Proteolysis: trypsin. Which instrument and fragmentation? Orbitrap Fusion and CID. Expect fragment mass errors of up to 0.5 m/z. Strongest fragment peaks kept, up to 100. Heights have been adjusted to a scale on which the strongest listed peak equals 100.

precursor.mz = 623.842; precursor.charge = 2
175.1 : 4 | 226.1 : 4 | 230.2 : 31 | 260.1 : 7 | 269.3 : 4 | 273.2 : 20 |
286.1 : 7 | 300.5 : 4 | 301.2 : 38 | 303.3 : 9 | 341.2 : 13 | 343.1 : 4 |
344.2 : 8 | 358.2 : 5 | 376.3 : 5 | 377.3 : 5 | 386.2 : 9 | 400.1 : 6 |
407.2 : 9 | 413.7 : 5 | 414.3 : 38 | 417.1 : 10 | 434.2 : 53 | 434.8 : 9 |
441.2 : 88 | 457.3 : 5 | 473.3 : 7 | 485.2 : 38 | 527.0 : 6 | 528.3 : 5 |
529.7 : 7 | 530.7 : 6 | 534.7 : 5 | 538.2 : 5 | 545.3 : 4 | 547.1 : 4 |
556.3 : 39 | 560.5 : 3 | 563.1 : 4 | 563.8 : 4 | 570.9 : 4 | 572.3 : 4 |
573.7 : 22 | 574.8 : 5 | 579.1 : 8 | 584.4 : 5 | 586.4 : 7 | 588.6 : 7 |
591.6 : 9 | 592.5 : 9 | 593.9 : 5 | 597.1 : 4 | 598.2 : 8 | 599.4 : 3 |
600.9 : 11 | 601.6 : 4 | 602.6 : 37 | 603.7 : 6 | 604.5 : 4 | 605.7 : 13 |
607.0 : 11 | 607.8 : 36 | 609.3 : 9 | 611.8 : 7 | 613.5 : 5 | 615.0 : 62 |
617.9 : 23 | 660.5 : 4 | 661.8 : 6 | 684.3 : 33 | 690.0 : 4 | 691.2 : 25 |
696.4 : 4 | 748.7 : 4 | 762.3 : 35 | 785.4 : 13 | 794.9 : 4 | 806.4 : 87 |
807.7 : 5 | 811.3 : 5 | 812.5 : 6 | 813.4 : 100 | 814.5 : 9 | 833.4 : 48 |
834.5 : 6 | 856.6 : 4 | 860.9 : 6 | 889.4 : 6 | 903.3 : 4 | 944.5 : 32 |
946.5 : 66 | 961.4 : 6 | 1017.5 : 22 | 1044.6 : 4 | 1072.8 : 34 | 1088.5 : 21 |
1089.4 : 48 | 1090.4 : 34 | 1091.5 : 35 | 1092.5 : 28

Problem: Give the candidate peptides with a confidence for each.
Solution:
1) [+229.1629]-ALAAQEMQR | confident, 99%

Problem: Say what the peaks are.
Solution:
y1: 175.1
a1: 273.2
y2-NH3: 286.1
b1: 301.2
y2: 303.3
a2: 386.2
b2: 414.3
y3-NH3 or y7++: 417.1
y3: 434.2
a3: 457.3
b3: 485.2
b4-H2O: 538.2
b4: 556.3
y4: 563.1
p-H2O++: 615.0
b5: 684.3
y5: 691.2
y6: 762.3
a6: 785.4
b6: 813.4
b6 isotope: 814.5
y7: 833.4
y7 isotope: 834.5
b7: 944.5
y8: 946.5

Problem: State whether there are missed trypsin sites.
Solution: There are none.

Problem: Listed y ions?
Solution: y1, y2, y3, y4, y5, y6, y7 and y8.